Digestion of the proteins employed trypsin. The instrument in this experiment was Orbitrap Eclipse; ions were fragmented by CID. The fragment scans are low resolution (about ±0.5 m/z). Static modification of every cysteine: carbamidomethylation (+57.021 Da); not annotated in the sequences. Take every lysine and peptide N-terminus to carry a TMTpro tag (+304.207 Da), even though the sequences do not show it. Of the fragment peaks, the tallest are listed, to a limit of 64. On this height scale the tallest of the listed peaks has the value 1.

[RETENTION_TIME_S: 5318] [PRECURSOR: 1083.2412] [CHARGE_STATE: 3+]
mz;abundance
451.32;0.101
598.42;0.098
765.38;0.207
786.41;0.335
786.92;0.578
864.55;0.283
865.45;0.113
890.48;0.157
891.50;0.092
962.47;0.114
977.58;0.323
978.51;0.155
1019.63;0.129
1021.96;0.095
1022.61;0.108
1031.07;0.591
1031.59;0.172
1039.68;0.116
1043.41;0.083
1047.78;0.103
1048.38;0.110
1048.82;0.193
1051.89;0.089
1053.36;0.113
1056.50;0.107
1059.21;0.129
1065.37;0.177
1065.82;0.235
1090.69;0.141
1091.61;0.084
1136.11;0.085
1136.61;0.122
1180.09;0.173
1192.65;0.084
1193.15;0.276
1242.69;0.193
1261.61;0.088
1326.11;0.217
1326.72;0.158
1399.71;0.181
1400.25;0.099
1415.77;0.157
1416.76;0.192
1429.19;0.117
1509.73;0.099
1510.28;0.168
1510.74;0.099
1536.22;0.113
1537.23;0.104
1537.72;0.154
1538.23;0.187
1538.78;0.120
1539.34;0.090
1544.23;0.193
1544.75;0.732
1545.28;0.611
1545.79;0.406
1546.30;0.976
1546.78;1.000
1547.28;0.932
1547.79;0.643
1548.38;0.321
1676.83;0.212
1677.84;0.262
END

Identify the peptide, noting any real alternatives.
SCNVVLIGNQTADRPWIEYEFK
ID confidence: secure

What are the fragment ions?
786.41 (y9++), 977.58 (b6), 864.55 (b5), 1677.84 (b13 13C), 1326.11 (b20++), 1676.83 (b13), 765.38 (b4), 1180.09 (b18++), 890.48 (y4), 1415.77 (y8), 978.51 (b6 13C), 1090.69 (b7), 1019.63 (y5), 1429.19 (y21++), 865.45 (b5 13C), 451.32 (y1), 598.42 (y2), 891.50 (y4 13C), 1261.61 (b9), 1136.11 (y16++), 1091.61 (b7 13C), 1192.65 (y17++)

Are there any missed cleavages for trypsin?
None were missed.

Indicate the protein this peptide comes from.
Thoeris protein ThsB TIR-like domain-containing protein (KY5_3708, A0A291QB50), residues 5 to 26.